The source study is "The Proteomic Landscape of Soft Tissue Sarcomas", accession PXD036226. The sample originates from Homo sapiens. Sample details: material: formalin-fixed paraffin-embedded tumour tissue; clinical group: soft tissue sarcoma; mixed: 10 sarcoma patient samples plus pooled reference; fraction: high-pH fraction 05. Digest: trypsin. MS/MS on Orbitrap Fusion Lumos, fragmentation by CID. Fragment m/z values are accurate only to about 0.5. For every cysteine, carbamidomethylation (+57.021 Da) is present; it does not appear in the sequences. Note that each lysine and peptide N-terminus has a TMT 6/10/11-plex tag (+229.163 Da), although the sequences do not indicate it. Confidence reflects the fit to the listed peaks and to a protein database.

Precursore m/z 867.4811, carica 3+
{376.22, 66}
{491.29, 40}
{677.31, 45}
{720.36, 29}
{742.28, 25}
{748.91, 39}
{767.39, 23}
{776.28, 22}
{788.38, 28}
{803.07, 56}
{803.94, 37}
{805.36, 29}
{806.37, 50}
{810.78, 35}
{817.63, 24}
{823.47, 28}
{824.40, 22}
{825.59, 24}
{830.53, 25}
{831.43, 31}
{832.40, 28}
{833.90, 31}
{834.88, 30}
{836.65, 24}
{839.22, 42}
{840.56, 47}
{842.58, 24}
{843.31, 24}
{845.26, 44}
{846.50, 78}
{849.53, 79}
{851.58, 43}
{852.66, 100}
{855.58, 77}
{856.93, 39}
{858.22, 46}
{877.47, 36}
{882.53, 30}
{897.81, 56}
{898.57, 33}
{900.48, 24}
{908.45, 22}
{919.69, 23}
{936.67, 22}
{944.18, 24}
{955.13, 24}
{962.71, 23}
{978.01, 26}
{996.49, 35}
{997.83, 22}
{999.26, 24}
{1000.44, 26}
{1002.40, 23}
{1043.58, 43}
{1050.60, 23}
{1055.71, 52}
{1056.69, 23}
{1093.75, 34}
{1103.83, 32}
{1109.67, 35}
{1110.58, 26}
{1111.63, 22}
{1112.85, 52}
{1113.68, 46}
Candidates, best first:
#1 VAIAALEVLEEENLAEN[+0.9840]ADK, likely, 80%
#2 VAIAALEVLEEEN[+0.9840]LAENADK, long shot, 5%
Species: Homo sapiens
What each peak is, assuming the first: 376.22 y1, 491.29 y2, 677.31 y4, 806.37 y5, 877.47 y6, 803.07 y12²⁺, 852.66 y13²⁺, 1109.67 b9, 748.91 b12²⁺, 962.71 b16²⁺, 1055.71 b18²⁺, 788.38 y5-H2O, 1110.58 b9 iso1